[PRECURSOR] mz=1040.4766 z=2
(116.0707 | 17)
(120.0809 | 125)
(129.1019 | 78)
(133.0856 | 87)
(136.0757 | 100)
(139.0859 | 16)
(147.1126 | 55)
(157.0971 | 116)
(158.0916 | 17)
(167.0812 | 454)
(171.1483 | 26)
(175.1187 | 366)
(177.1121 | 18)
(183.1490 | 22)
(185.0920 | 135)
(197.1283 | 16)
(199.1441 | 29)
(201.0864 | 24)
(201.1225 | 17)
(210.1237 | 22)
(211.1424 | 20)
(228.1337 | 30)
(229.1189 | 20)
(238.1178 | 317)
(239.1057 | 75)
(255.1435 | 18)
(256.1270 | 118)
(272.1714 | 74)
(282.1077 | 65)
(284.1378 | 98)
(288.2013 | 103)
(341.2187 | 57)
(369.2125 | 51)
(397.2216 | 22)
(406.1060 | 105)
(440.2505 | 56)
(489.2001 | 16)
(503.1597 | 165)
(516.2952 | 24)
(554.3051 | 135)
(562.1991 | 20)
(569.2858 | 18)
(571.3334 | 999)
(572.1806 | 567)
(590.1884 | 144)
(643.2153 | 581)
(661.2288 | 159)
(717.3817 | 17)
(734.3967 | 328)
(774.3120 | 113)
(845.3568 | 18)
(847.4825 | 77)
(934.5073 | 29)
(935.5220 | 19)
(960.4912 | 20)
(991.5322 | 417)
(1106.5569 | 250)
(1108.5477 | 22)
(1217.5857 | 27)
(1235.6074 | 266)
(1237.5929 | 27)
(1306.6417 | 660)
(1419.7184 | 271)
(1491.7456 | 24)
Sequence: C[Pyro-carbamidomethyl]FDPSALAEDGSLYPWLR (0.70) or anything else (0.30)
Measured neutral mass: 2078.939 Da
Fragment ions: imm F 120.0809 | imm Y 136.0757 | internal PS-CO 157.0971 | y1-NH3 158.0916 | internal PS-H2O 167.0812 | y1 175.1187 | internal PS 185.0920 | internal AE 201.0864 | internal SL 201.1225 | internal PSA-H2O 238.1178 | internal PSA 256.1270 | internal PW 284.1378 | y2 288.2013 | internal PSAL 369.2125 | internal PWL 397.2216 | b3 406.1060 | internal PSALA 440.2505 | b4 503.1597 | y4-NH3 554.3051 | a5 562.1991 | y4 571.3334 | b5-H2O 572.1806 | b5 590.1884 | b6-H2O 643.2153 | b6 661.2288 | y5 734.3967 | b7 774.3120 | b8 845.3568 | y6 847.4825 | y7 934.5073 | y8 991.5322 | y9 1106.5569 | y10-H2O 1217.5857 | y10 1235.6074 | y11 1306.6417 | y12 1419.7184

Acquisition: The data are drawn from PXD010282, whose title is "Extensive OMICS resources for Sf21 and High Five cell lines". The study covers Spodoptera frugiperda and Trichoplusia ni. Sample conditions: strain: Sf21; material: cells; extract: tryptic peptides, high pH reversed-phase prefractionated; method: MaxQuant Andromeda peak list, HCD FTMS. Protease for the digest: trypsin. Where isotope peaks gave a fragment's charge, it was converted to its singly charged m/z.